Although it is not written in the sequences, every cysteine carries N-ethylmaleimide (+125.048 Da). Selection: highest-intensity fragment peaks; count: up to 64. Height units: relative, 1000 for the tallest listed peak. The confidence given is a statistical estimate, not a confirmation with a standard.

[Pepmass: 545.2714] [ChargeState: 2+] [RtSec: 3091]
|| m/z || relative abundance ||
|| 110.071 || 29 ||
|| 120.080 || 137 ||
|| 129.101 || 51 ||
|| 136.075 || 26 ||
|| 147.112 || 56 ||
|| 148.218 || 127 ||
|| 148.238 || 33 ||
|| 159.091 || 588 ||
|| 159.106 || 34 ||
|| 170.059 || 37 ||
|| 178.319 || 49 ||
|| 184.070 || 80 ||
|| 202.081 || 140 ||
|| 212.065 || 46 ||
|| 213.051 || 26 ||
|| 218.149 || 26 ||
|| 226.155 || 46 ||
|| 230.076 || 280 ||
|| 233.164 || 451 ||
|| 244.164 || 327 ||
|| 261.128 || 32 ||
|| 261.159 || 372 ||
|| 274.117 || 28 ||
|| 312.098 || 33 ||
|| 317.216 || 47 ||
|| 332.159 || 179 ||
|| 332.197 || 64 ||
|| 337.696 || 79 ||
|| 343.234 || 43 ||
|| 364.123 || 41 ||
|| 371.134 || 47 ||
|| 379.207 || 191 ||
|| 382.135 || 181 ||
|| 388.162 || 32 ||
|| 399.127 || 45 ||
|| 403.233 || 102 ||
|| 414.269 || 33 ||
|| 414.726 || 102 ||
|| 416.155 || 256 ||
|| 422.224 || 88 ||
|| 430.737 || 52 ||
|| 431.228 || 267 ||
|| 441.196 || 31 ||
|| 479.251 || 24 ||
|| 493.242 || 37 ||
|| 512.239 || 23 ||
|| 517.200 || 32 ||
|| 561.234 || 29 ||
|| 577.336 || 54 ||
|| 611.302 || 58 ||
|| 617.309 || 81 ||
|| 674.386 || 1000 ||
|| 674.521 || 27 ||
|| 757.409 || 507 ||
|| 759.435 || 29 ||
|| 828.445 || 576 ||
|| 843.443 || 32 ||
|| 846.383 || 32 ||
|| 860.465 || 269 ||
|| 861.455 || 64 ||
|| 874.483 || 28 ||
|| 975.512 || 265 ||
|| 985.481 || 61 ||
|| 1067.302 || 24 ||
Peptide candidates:
1. NDWPYAVPK (confidence 99%)
Precursor mass error: -0.8 ppm
Intensity explained: 50%
Observed mass: 1088.528 Da
Order taken from the database: N1-D2
Assignments:
mz,ion
147.112,y1
244.164,y2
343.234,y3
414.269,y4
577.336,y5
674.386,y6
337.696,y6++
860.465,y7
430.737,y7++
230.076,b2
416.155,b3
846.383,b7
129.101,y1-H2O
226.155,y2-H2O
843.443,y7-NH3
422.224,y7-NH3++
479.251,y8-H2O++
212.065,b2-H2O
213.051,b2-NH3
399.127,b3-NH3
202.081,a2
388.162,a3
332.159,int(PYA)
431.228,int(PYAV)
136.075,immonium Y
159.091,immonium W

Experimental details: The study covers Yarrowia lipolytica and Rhodotorula toruloides. Sample conditions: strain: IFO0880; material: cells; method: label-free data-dependent acquisition, Orbitrap Fusion Lumos. enzyme=trypsin. Frag. method: HCD.